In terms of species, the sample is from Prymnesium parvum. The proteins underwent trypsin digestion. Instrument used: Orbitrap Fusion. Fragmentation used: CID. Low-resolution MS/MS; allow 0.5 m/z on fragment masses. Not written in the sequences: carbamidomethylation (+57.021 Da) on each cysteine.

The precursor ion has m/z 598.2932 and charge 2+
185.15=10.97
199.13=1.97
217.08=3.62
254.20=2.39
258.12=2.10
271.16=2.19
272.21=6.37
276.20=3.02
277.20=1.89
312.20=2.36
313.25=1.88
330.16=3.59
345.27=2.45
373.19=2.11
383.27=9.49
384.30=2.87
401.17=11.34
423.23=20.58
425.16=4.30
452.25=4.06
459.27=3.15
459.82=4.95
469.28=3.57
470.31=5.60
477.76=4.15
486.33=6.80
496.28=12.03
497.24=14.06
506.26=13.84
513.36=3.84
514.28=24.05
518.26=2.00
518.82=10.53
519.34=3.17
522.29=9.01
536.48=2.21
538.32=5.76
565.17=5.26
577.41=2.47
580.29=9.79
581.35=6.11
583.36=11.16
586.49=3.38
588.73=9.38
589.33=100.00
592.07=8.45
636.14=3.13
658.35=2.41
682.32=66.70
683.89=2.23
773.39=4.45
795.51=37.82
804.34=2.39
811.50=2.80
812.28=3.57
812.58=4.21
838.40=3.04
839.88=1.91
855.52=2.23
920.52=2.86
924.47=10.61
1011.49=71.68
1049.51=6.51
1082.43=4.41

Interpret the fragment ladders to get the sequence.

The 2+ precursor ion, m/z 598.2932, has neutral mass 1194.572 Da.

y ladder from the C-terminus, baseline water + proton = 19.018:
y2 276.20: +257.18 = a mass that would fit A + W, or C(+57.02) + P, or E + K/Q, or R + T
y3 423.23: +147.03 = F
y4 538.32: +115.09 = D
y6 682.32: +144.00 = a mass that would fit G + S
y7 795.51: +113.19 = L/I
y8 924.47: +128.96 = E
y9 1011.49: +87.02 = S
y10 1082.43: +70.94 = A
Subtract the last y ion from the whole peptide (MH+): 113.15 = L/I

Start at 1.007 (a proton) and follow the b series from the N-terminus:
b2 185.15: +184.14 = a mass that would fit A + L/I, or P + S
b3 272.21: +87.06 = S
b4 401.17: +128.96 = E
b5 514.28: +113.11 = L/I
b7 658.35: +144.07 = a mass that would fit G + S
b8 773.39: +115.04 = D
b9 920.52: +147.13 = F
b10 1049.51: +128.99 = E
Taking water and the last b ion from MH+ leaves 128.06 = K/Q

Partial sequence: LASEL[144.07 Da]DFE(K/Q). Any L could be I.

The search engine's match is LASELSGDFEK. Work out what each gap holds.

SG accounts for the 144.07 gap (calc. 144.053).
Whole peptide: calculated 1194.577 Da, measured 1194.572.

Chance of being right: 0.99
Peaks accounted for: p-H2O 2+ (589.33) | y9 (1011.49) | y6 (682.32) | y7 (795.51) | b5 (514.28) | y3 (423.23) | y9 2+ (506.26) | b5-H2O (496.28) | b4 (401.17) | b6-H2O (583.36) | b2 (185.15) | y8 (924.47) | b4-H2O (383.27) | a5 (486.33) | b10 (1049.51) | b3 (272.21) | y4 (538.32) | b8 (773.39) | y10 (1082.43) | y2 (276.20) | b4-H2O iso1 (384.30) | b9 (920.52) | b7 (658.35) | b3-H2O (254.20) | a4 (373.19) | y2-H2O (258.12)